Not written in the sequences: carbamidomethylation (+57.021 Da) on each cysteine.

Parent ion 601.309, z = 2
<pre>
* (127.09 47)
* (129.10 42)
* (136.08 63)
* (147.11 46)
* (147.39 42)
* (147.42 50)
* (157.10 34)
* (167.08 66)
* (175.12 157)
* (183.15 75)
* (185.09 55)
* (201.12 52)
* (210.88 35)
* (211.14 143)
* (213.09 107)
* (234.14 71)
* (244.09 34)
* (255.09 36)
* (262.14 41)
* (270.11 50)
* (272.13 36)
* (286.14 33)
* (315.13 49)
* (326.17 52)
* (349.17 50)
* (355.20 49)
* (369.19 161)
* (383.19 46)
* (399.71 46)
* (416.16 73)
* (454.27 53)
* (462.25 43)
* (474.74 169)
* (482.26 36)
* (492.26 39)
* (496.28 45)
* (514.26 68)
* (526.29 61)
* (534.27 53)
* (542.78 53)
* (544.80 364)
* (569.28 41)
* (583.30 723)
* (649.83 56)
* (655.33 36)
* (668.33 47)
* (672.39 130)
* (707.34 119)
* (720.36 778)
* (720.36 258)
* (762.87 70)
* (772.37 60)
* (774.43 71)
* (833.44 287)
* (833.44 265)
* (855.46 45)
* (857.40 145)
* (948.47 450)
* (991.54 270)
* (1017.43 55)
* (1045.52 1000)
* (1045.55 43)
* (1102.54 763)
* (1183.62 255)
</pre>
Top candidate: VGPN(deam)LHGFFGR
Estimated confidence: 99%
Modifications: deamidation on N4 | Bond coverage: 7 of 10 | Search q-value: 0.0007 | Protein: Cytochrome c (LOC113492628, A0A7E5VCH5) | Residues: 33-43 | Organism: Trichoplusia ni | Precursor neutral mass: 1200.603 Da
Fragment ions:
m/z 129.10: a2+
m/z 157.10: b2+
m/z 175.12: y1+
m/z 185.09: int. PN(deam)-CO
m/z 213.09: int. PN(deam)
m/z 270.11: int. GPN(deam)
m/z 326.17: int. PN(deam)L
m/z 383.19: int. GPN(deam)L
m/z 454.27: a5+
m/z 474.74: y8++
m/z 482.26: b5+
m/z 583.30: y5+
m/z 720.36: y6+
m/z 833.44: y7+
m/z 948.47: y8+
m/z 1045.52: y9+
m/z 1102.54: y10+

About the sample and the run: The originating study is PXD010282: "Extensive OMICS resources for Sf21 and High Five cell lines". Organisms in this study: Spodoptera frugiperda and Trichoplusia ni. Recorded for this sample: strain: High Five; material: cells; extract: tryptic peptides, high pH reversed-phase prefractionated; method: MaxQuant Andromeda peak list, HCD FTMS. Protein cleavage by trypsin. Note that fragments of known charge are reported as if singly charged.